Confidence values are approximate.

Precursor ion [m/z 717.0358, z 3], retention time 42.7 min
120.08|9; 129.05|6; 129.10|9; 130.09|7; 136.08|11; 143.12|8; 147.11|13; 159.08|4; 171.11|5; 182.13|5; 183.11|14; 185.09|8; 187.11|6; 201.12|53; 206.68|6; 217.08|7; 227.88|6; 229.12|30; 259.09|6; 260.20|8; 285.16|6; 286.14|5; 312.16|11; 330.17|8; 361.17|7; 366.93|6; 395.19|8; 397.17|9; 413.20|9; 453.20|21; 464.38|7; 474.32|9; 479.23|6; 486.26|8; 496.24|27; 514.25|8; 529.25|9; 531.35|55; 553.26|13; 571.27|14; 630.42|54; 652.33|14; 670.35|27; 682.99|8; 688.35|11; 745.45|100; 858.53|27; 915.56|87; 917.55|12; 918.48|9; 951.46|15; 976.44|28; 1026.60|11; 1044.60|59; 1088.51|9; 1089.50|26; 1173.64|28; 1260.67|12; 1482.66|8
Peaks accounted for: 147.11 is y1, 260.20 is y2, 474.32 is y4, 531.35 is y5, 630.42 is y6, 745.45 is y7, 858.53 is y8, 915.56 is y9, 1044.60 is y10, 1173.64 is y11, 1260.67 is y12, 229.12 is b2, 330.17 is b3, 688.35 is b7, 129.10 is y1-H2O, 130.09 is y1-NH3, 1026.60 is y10-H2O, 312.16 is b3-H2O, 413.20 is b4-H2O, 514.25 is b5-H2O, 571.27 is b6-H2O, 670.35 is b7-H2O, 201.12 is a2, 143.12 is internal GI-CO, 159.08 is internal TG, 171.11 is internal GI, 187.11 is internal VS, 217.08 is internal SE, 259.09 is internal EE
Likeliest peptide: EVTTTGVSNSEEGIDVGTLLK [high]
Modified residues: none; Calculated mass: 2148.0798 Da; Mass error: +2.7 ppm; Explained intensity: 68%; Cleavages seen: 14 of 20; Precursor neutral mass: 2148.086 Da; Stretches of unproven order: E1-V2, T4-V7, S8-N9, T18-L19

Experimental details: Taxonomy: Homo sapiens. Proteolytic enzyme: trypsin. Precursor fragmentation: HCD.